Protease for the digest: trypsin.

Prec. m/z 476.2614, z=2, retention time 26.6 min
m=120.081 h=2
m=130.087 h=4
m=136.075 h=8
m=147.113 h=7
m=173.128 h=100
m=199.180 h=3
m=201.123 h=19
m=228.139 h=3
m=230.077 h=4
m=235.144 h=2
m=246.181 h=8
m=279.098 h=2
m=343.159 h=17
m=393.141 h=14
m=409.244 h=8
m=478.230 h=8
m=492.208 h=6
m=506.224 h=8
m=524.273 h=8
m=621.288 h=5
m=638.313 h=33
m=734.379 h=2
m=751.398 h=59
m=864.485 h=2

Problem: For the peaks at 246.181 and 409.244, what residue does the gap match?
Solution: Observed difference: 163.063. Matching residue: tyrosine (Y). Residue mass: 163.063.

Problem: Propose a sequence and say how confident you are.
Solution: SLINDYVK (0.99)

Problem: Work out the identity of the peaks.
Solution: a2+ = 173.128 | y6+ = 751.398 | y5+ = 638.313 | b2+ = 201.123 | internal-IND = 343.159 | internal-NDY = 393.141 | y4+ = 524.273 | y3+ = 409.244 | y2+ = 246.181 | internal-INDY = 506.224 | imm. Y = 136.075 | y1+ = 147.113 | internal-NDYV = 492.208 | y5-NH3+ = 621.288 | internal-ND = 230.077 | y1-NH3+ = 130.087 | internal-DY = 279.098 | y7+ = 864.485

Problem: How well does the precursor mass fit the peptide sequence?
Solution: The calculated value is m/z 476.2609, and the resulting error is +1.0 ppm.